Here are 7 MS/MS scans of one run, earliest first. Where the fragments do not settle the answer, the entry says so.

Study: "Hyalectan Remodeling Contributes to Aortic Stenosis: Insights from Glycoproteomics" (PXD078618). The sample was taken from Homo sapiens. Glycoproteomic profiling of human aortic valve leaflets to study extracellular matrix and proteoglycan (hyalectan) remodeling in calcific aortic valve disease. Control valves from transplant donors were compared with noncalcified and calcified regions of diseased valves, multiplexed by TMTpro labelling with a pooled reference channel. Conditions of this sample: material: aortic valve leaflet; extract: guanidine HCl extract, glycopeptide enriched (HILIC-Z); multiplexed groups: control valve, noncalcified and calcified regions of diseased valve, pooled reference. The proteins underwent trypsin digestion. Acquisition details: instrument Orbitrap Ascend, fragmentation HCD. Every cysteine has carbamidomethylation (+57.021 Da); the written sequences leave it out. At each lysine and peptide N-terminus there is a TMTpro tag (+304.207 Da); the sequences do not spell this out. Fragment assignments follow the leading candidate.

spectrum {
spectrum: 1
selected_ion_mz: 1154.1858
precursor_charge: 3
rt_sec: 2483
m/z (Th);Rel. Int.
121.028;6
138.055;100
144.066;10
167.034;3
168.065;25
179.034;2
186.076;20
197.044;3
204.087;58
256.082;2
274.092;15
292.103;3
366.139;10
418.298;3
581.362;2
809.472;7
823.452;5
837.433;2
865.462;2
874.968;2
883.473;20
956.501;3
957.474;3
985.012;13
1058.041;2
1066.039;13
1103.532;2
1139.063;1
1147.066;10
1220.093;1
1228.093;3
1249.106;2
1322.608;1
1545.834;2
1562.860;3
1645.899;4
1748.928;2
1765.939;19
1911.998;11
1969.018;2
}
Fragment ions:
418.298 → b1 +L
581.362 → b2 +Y
809.472 → b4 +LD
138.055 → ox HexNAc fragment
144.066 → ox HexNAc fragment
168.065 → ox HexNAc-2H2O
186.076 → ox HexNAc-H2O
204.087 → ox HexNAc
274.092 → ox NeuAc-H2O
292.103 → ox NeuAc
366.139 → ox HexHexNAc
883.473 → Y1^2
956.501 → Y1+Fuc^2
985.012 → Y2^2
1058.041 → Y2+Fuc^2
1066.039 → Y3^2
1147.066 → Y4^2
1228.093 → Y5^2
1562.860 → Y0
1765.939 → Y1
1911.998 → Y1+Fuc
1969.018 → Y2
Putative peptide: LYLDHNN[Glycan:HexNAc4Hex4Fuc1NeuAc1]LTR
Match confidence: 90%
Organism: Homo sapiens; Neutral mass: 3459.536 Da

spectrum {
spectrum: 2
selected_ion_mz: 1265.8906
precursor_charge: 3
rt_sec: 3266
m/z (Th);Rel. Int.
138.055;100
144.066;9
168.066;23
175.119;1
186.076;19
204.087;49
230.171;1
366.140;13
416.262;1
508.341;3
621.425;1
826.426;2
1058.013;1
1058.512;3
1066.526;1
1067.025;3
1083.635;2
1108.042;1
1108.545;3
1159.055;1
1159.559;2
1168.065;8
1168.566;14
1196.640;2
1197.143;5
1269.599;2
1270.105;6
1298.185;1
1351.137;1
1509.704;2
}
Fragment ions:
175.119 → y1 +R
416.262 → y3 +QI
826.426 → b5
1058.512 → y9-NH3
138.055 → ox HexNAc fragment
144.066 → ox HexNAc fragment
168.066 → ox HexNAc-2H2O
186.076 → ox HexNAc-H2O
204.087 → ox HexNAc
366.140 → ox HexHexNAc
1066.526 → Y0^2
1168.065 → Y1^2
1269.599 → Y2^2
1067.025 → Y0^2+i
1168.566 → Y1^2+i
1270.105 → Y2^2+i
Putative peptide: GTFTDCALAN[Glycan:HexNAc5Hex4]MTEQIR
Match confidence: 90%
Organism: Homo sapiens; Neutral mass: 3794.650 Da

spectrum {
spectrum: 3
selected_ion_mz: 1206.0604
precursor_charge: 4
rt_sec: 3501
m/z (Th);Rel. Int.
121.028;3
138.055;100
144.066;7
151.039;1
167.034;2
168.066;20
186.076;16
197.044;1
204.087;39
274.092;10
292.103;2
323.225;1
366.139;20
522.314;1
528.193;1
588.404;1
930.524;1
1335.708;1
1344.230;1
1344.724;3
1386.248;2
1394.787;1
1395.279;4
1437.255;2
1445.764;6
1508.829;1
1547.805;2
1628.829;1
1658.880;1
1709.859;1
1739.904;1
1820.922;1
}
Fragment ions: -
Putative peptide: none found
Neutral mass: 4820.212 Da

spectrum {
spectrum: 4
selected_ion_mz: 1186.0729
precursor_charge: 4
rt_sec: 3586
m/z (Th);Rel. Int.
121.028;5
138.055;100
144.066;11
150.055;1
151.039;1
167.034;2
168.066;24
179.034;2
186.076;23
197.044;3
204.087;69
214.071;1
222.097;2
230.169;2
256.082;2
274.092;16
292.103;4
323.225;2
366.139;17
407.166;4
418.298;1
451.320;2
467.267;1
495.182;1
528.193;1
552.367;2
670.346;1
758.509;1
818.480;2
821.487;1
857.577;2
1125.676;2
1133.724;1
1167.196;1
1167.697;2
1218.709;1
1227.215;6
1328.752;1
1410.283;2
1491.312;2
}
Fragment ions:
451.320 → y1 +K
552.367 → y2 +T
418.298 → b1 +L
758.509 → b4 +LQV
857.577 → b5 +V
1133.724 → b7 +YL
138.055 → ox HexNAc fragment
144.066 → ox HexNAc fragment
168.066 → ox HexNAc-2H2O
186.076 → ox HexNAc-H2O
204.087 → ox HexNAc
274.092 → ox NeuAc-H2O
292.103 → ox NeuAc
366.139 → ox HexHexNAc
528.193 → ox Hex2HexNAc
818.480 → Y1^3
1125.676 → Y0^2
1227.215 → Y1^2
1328.752 → Y2^2
Putative peptide: LLQVVYLHSNNITK plus an N-glycan near 2491 Da; its composition is open
Match confidence: 90%
Neutral mass: 4740.262 Da

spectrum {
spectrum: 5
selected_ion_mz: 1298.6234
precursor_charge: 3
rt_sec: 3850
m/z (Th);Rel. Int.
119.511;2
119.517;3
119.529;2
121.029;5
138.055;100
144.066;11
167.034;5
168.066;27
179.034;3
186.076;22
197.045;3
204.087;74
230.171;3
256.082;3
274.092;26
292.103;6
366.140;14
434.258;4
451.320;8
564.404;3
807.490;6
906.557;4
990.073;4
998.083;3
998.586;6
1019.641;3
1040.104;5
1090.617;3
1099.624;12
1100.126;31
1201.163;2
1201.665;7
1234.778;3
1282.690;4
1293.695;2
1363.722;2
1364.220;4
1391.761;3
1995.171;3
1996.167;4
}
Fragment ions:
451.320 → y1 +K
564.404 → y2 +L
807.490 → y4 +NE
906.557 → y5 +V
1019.641 → y6 +L
434.258 → b1 +E
138.055 → ox HexNAc fragment
144.066 → ox HexNAc fragment
168.066 → ox HexNAc-2H2O
186.076 → ox HexNAc-H2O
204.087 → ox HexNAc
366.140 → ox HexHexNAc
998.083 → Y0^2
1099.624 → Y1^2
1201.163 → Y2^2
1995.171 → Y0
998.586 → Y0^2+i
1100.126 → Y1^2+i
1996.167 → Y0+i
Putative peptide: EVNDTLLVNELK, glycosylated (about 1899 Da of glycan, composition uncertain)
Match confidence: 90%
Neutral mass: 3892.848 Da

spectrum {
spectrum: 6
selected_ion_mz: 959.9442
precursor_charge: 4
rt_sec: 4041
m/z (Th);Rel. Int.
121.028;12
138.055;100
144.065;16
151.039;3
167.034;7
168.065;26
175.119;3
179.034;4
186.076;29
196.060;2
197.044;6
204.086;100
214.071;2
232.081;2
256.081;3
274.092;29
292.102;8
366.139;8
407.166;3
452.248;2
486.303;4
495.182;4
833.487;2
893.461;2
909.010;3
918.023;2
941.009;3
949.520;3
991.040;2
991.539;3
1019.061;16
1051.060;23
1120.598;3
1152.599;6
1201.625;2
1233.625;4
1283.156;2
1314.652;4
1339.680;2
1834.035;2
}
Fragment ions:
175.119 → y1 +R
486.303 → y4 +PTL
833.487 → y7 +SFL
452.248 → b1 +M[Oxidation]
138.055 → ox HexNAc fragment
144.065 → ox HexNAc fragment
168.065 → ox HexNAc-2H2O
186.076 → ox HexNAc-H2O
204.086 → ox HexNAc
274.092 → ox NeuAc-H2O
292.102 → ox NeuAc
366.139 → ox HexHexNAc
949.520 → Y0^2
1051.060 → Y1^2
1233.625 → Y3^2
1314.652 → Y4^2
Putative peptide: M[Oxidation]IEN[Glycan:HexNAc5Hex3Fuc1NeuAc1]GSLSFLPTLR
Match confidence: 90%
Organism: Homo sapiens; Neutral mass: 3835.748 Da

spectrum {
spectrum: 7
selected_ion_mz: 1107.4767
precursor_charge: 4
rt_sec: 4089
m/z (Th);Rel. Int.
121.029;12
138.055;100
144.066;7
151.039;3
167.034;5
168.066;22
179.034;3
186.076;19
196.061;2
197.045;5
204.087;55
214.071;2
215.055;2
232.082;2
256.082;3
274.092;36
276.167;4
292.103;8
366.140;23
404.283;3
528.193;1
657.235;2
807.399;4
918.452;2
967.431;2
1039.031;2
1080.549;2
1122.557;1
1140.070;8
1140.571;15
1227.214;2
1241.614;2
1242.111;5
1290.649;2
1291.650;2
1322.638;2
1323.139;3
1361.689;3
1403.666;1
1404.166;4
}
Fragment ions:
276.167 → y2 +TR
404.283 → b1 +V
807.399 → b4 +CQD
967.431 → b5 +C
1290.649 → b8 +PLL
1361.689 → b9 +A
138.055 → ox HexNAc fragment
144.066 → ox HexNAc fragment
168.066 → ox HexNAc-2H2O
186.076 → ox HexNAc-H2O
204.087 → ox HexNAc
366.140 → ox HexHexNAc
528.193 → ox Hex2HexNAc
1140.070 → Y1^2
1241.614 → Y2^2
1322.638 → Y3^2
1403.666 → Y4^2
1140.571 → Y1^2+i
1242.111 → Y2^2+i
1291.650 → b8+i
1323.139 → Y3^2+i
1404.166 → Y4^2+i
Putative peptide: VCQDCPLLAPLNDTR, glycosylated (about 2351 Da of glycan, composition uncertain)
Match confidence: 90%
Neutral mass: 4425.878 Da